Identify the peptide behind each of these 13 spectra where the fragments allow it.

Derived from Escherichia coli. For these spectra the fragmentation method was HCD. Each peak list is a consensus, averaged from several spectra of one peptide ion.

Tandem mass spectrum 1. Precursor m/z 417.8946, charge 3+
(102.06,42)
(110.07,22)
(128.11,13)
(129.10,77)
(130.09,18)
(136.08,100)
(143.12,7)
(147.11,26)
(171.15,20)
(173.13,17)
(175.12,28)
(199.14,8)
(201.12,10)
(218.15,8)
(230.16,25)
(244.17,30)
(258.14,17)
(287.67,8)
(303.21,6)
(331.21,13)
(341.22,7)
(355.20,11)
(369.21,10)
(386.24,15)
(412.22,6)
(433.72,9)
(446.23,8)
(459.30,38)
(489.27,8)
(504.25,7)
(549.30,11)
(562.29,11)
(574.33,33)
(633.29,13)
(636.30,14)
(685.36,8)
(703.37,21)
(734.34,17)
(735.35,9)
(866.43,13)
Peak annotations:
y1+ +K: 147.11
y2+ +R: 303.21
y4+ +GV: 459.30
y4++: 230.16
y5+ +D: 574.33
y5++: 287.67
y6+ +E: 703.37
y7+ +Y: 866.43
y7++: 433.72
y10++ +SGL: 562.29
b4+: 386.24
b5+ +Y: 549.30
y1-H2O+: 129.10
y1-NH3+: 130.09
y6-H2O+: 685.36
b4-NH3+: 369.21
p-NH3+++: 412.22
SGL internal: 258.14
E immonium: 102.06
Y immonium: 136.08
Assignment: KSGLYEDGVRK, probability 99%
Modifications: none
Elemental formula: C54H90N16O18

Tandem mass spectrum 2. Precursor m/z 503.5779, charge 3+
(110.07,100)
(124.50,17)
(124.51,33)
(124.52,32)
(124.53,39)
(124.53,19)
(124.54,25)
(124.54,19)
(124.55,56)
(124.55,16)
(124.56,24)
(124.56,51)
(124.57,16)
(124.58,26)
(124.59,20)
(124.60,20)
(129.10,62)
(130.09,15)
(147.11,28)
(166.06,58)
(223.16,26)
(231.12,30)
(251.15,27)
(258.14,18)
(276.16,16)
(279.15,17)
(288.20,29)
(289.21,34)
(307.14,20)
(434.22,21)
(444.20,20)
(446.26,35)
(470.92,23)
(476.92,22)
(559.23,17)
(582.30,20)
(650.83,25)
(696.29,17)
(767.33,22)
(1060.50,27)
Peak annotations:
y1+ +K: 147.11
y2+ +C[Carbamidomethyl]: 307.14
y3+ +H: 444.20
y4+ +D: 559.23
y5+ +H: 696.29
y6+ +A: 767.33
y10++: 582.30
y1-H2O+: 129.10
y1-NH3+: 130.09
p-H3PO4+++: 470.92
H immonium: 110.07
Assignment: KH[Phospho]IALVAHDHC[Carbamidomethyl]K, probability 99%
Modifications: phosphorylation on H2 and carbamidomethylation on C11
Elemental formula: C62H102N21O19PS

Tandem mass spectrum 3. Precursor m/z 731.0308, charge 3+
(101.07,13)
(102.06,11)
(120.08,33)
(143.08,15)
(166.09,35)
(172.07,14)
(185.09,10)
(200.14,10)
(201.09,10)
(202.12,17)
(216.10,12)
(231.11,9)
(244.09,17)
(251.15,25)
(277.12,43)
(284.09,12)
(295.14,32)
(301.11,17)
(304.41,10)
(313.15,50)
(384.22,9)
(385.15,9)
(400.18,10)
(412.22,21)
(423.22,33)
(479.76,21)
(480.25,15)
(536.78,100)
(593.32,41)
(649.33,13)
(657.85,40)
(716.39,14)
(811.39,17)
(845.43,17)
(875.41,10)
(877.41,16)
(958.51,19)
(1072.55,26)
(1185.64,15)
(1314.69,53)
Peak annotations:
y1+ +F: 166.09
y8+: 877.41
b2+ +LH: 251.15
b7+: 716.39
b8+ +E: 845.43
b8++: 423.22
b9+ +L: 958.51
b9++: 479.76
b10+ +N: 1072.55
b10++: 536.78
b11+ +L: 1185.64
b11++: 593.32
b12+ +E: 1314.69
b12++: 657.85
y2-H2O+: 277.12
b12-NH3++: 649.33
GN internal: 172.07
PS internal: 185.09
SQ internal: 216.10
NE internal: 244.09
PSQ-H2O internal: 295.14
GNE internal: 301.11
PSQ internal: 313.15
VGNE internal: 400.18
PSQV internal: 412.22
Q immonium: 101.07
E immonium: 102.06
F immonium: 120.08
b9++ isotope: 480.25
Assignment: LHGAHTVELNLEPSQVGNEF, probability 90%
Modifications: none
Elemental formula: C96H147N27O32

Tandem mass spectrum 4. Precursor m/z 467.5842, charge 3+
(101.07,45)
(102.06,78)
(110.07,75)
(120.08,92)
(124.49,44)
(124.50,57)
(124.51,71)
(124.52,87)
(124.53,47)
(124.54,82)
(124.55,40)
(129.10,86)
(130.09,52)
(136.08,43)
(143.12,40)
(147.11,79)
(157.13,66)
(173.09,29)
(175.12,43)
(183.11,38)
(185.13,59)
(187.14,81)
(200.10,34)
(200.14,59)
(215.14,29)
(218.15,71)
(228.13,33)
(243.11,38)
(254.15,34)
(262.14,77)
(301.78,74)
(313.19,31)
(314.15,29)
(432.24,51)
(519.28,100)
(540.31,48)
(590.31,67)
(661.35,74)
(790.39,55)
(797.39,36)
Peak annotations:
y1+ +K: 147.11
y2+ +D: 262.14
y4+ +GI: 432.24
y5+ +S: 519.28
y6+ +A: 590.31
y7+ +A: 661.35
y8+ +E: 790.39
b2+ +LA: 185.13
b3+ +Q: 313.19
b5+ +NI: 540.31
y1-H2O+: 129.10
y1-NH3+: 130.09
a2+: 157.13
AQN internal: 314.15
Q immonium: 101.07
E immonium: 102.06
Assignment: LAQNIAEAASGIDK, probability 99%
Modifications: none
Elemental formula: C59H101N17O22

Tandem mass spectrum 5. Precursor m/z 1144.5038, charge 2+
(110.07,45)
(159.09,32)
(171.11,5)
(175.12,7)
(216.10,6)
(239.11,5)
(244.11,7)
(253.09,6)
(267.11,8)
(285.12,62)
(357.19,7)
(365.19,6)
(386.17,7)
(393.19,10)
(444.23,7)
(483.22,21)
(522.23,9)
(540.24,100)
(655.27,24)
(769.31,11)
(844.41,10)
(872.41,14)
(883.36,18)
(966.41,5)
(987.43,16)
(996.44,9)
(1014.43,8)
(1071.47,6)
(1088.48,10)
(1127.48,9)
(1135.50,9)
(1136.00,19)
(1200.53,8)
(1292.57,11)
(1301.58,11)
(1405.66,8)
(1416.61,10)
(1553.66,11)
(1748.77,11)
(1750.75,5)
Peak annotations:
y2+ +HE: 285.12
y3+ +T: 386.17
y4+ +P: 483.22
y5+ +G: 540.24
y6+ +N[Deamidated]: 655.27
y7+ +N: 769.31
y8+ +N: 883.36
y9+ +I: 996.44
y11+ +GF: 1200.53
y12+ +T: 1301.58
y13+ +D: 1416.61
y14+ +H: 1553.66
y17++ +SQY: 966.41
b2+ +LG: 171.11
b3+ +W: 357.19
b4+ +S: 444.23
b7+ +QYH: 872.41
b8+ +D: 987.43
b9+ +T: 1088.48
b11+ +GF: 1292.57
b12+ +I: 1405.66
b15+ +NNN[Deamidated]: 1748.77
y2-H2O+: 267.11
y5-H2O+: 522.23
b10-H2O+: 1127.48
a7+: 844.41
p-H2O++: 1135.50
p-NH3++: 1136.00
SQ internal: 216.10
TH internal: 239.11
GW internal: 244.11
HD internal: 253.09
GPTH internal: 393.19
H immonium: 110.07
W immonium: 159.09
Assignment: LGWSQYHDTGFINNN[Deamidated]GPTHE, probability 99%
Modifications: deamidation on N15
Elemental formula: C101H138N28O34

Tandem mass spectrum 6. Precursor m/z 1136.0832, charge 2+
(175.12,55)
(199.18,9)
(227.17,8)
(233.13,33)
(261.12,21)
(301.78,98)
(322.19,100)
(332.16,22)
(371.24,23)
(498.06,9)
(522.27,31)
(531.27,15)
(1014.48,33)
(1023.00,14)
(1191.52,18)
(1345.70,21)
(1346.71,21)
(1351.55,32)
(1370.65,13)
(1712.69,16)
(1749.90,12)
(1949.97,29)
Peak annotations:
y1+ +R: 175.12
y2+ +F: 322.19
y4+ +AE: 522.27
y18++: 1023.00
b2+ +LI: 227.17
b16+: 1749.90
b18+ +AE: 1949.97
y12-NH3+: 1370.65
y18-NH3++: 1014.48
a2+: 199.18
Assignment: LIPPSQTFPRPAPMSEAEFR, probability 60%

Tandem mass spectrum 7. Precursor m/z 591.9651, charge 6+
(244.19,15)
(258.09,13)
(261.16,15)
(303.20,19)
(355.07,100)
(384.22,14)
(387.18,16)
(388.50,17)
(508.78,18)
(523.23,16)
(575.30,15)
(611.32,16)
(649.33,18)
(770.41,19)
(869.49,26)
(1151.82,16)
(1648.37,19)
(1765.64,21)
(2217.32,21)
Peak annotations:
y3+ +VGK: 303.20
y6+ +C[Carbamidomethyl]SV: 649.33
b7+: 770.41
b8+ +V: 869.49
b9++ +F: 508.78
Assignment: LIRDSGQVFLQPLNPQYPMIPC[Carbamidomethyl]NESC[Carbamidomethyl]SVVGK, probability 60%

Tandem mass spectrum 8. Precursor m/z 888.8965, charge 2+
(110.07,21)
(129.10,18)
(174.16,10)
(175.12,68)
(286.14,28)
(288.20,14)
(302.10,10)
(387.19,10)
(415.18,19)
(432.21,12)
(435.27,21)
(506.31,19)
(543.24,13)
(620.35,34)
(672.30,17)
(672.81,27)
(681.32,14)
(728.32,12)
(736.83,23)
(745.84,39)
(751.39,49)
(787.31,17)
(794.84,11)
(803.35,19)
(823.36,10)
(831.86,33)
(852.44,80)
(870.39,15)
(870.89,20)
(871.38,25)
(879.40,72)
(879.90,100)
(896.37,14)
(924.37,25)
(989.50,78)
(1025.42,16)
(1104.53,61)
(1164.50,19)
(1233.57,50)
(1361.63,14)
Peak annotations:
y1+ +R: 175.12
y2+ +L: 288.20
y3+ +F: 435.27
y4+ +A: 506.31
y5+ +N: 620.35
y6+ +M: 751.39
y7+ +T: 852.44
y8+ +H: 989.50
y9+ +D: 1104.53
y10+ +E: 1233.57
b3+ +LGD: 286.14
b4+ +E: 415.18
y11-H2O++: 672.81
y13-H2O++: 794.84
a4+: 387.19
p-H2O++: 879.90
GDE internal: 302.10
H immonium: 110.07
Assignment: LGDEQ[Deamidated]EDHTMNAFLR, probability 99%
Modifications: deamidation on Q5
Elemental formula: C74H113N21O28S

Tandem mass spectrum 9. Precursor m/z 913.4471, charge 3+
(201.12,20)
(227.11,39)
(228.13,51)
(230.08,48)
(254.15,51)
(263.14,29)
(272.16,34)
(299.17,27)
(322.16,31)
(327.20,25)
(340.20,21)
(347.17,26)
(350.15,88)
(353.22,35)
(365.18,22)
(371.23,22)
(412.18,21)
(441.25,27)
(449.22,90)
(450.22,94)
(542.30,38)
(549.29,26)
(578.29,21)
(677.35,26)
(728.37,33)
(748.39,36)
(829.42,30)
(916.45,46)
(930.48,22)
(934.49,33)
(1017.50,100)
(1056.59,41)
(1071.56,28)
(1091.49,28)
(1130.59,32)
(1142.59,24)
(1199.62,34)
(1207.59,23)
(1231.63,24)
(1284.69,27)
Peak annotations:
y2+ +AH: 227.11
y3+ +L: 340.20
y4+ +T: 441.25
y5+ +T: 542.30
y6+ +W: 728.37
y7+ +T: 829.42
y8+ +S: 916.45
y9+ +T: 1017.50
y10+ +I: 1130.59
y11+ +T: 1231.63
b3+ +LAS: 272.16
b3-H2O+: 254.15
b4-H2O+: 353.22
Assignment: LASVFSSTGTGGGQEQTITSTWTTLAH, probability 90%
Modifications: none
Elemental formula: C118H184N32O43

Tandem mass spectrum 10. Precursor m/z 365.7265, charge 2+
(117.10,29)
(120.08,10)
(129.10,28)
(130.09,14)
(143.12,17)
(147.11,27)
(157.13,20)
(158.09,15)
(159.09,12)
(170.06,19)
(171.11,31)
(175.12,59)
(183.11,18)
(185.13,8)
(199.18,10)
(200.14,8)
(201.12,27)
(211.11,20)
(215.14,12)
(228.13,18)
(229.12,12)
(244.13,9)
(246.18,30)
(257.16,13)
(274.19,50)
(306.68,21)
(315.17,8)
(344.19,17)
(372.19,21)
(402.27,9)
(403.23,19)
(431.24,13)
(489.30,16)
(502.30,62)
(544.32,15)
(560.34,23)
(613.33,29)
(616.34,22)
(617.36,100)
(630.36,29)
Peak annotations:
y1+ +K: 147.11
y2+ +V: 246.18
y4+ +GV: 402.27
y5+ +S: 489.30
y6+ +A: 560.34
y7+ +G: 617.36
b2+ +LG: 171.11
y1-H2O+: 129.10
y1-NH3+: 130.09
a2+: 143.12
SGV internal: 244.13
ASGV internal: 315.17
Assignment: LGASGVVK, probability 99%
Modifications: none
Elemental formula: C32H59N9O10

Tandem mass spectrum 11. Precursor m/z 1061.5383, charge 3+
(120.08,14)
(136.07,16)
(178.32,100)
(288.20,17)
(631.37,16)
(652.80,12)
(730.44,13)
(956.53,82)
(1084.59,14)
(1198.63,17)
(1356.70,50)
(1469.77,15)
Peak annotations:
y2+ +IR: 288.20
y5+ +LTE: 631.37
y6+ +V: 730.44
y8+ +PE: 956.53
y9+ +Q: 1084.59
y10+ +N: 1198.63
y12+ +GT: 1356.70
y13+ +I: 1469.77
b11++: 652.80
F immonium: 120.08
Y immonium: 136.07
Assignment: LDTFEAEKNQQVFYIGTNQPEVLTEIR, probability 90%
Modifications: none
Elemental formula: C142H220N36O47

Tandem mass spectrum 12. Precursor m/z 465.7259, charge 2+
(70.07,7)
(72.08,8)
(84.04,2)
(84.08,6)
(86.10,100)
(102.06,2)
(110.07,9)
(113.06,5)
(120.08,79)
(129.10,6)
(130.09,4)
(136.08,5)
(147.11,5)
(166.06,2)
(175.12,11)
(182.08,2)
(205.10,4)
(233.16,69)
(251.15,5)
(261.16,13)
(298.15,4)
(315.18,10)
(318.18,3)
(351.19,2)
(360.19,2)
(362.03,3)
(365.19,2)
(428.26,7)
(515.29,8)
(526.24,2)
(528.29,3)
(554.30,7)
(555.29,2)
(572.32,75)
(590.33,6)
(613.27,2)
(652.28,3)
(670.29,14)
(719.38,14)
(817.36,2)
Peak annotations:
y1+ +R: 175.12
y4+ +IGT[Phospho]: 526.24
y5+ +S: 613.27
y6+ +G: 670.29
y7+ +F: 817.36
b2+ +LF: 261.16
b3+ +G: 318.18
y3-H3PO4+: 315.18
y4-H3PO4+: 428.26
y5-H3PO4+: 515.29
y6-H3PO4+: 572.32
y6-H2O+: 652.28
y7-H3PO4+: 719.38
y7-H3PO4++: 360.19
a2+: 233.16
FG internal: 205.10
L/I immonium: 86.10
F immonium: 120.08
Assignment: LFGSIGT[Phospho]R, probability 98%
Modifications: phosphorylation on T7
Elemental formula: C38H64N11O14P

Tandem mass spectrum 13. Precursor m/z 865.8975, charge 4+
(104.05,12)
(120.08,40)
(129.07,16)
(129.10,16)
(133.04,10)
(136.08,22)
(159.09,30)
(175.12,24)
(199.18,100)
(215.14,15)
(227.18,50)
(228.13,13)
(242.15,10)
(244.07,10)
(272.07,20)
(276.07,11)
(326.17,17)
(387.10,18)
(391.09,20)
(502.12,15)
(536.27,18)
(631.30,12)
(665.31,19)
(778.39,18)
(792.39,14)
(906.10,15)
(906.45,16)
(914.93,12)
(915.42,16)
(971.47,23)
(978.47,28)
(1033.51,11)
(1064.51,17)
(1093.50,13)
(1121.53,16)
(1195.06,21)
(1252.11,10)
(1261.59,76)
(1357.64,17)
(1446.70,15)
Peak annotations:
y1+ +R: 175.12
y4+ +MMV: 536.27
y5+ +E: 665.31
y6+ +L: 778.39
y8+ +AE: 978.47
y9+ +D: 1093.50
y11+ +PA: 1261.59
y13+ +GK: 1446.70
y14++ +H: 792.39
y16++ +MN: 914.93
y17++ +L: 971.47
y18++ +W: 1064.51
y21++ +LFN[Deamidated]: 1252.11
b2+ +LL: 227.18
a2+: 199.18
C[Carbamidomethyl]D internal: 276.07
PDL internal: 326.17
C[Carbamidomethyl]DD internal: 391.09
M immonium: 104.05
F immonium: 120.08
C(cam) immonium: 133.04
W immonium: 159.09
y16++ isotope: 915.42
Assignment: LLEC[Carbamidomethyl]DDPDLFN[Deamidated]WLMNHGKPADAELEMMVR, probability 98%
Modifications: carbamidomethylation on C4 and deamidation on N11
Elemental formula: C150H230N38O48S4